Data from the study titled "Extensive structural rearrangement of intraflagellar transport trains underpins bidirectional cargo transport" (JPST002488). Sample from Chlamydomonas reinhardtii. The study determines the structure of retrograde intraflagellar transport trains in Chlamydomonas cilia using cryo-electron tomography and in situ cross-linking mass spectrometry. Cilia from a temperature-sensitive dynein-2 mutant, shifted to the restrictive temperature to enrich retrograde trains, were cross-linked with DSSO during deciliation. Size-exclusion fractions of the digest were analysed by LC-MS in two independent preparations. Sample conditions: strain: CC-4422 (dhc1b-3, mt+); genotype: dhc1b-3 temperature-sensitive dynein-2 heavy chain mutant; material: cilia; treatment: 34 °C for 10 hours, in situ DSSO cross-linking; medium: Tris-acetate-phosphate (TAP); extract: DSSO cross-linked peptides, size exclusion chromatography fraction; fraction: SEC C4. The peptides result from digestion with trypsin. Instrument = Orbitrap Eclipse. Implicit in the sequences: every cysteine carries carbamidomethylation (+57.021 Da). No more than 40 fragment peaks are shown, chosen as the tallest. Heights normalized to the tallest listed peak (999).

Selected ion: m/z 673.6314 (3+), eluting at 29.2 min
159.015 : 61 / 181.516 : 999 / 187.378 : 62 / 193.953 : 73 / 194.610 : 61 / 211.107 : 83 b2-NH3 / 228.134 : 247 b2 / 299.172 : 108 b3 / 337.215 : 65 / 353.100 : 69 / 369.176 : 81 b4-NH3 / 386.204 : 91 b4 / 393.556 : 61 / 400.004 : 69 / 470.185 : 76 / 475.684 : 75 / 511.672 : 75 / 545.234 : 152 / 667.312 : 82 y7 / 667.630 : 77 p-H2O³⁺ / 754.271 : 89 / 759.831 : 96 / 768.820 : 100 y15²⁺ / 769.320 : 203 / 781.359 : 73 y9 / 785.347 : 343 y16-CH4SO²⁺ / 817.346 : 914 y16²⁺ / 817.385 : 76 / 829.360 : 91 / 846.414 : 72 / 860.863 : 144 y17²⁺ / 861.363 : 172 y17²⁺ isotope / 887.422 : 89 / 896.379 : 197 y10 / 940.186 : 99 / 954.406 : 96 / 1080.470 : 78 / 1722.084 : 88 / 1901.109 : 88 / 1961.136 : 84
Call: LNASPPQMHM(+15.99)DGGGYASGGR, 50% or LNASPPQM(+15.99)HMDGGGYASGGR, 40%
The fragments leave the site open.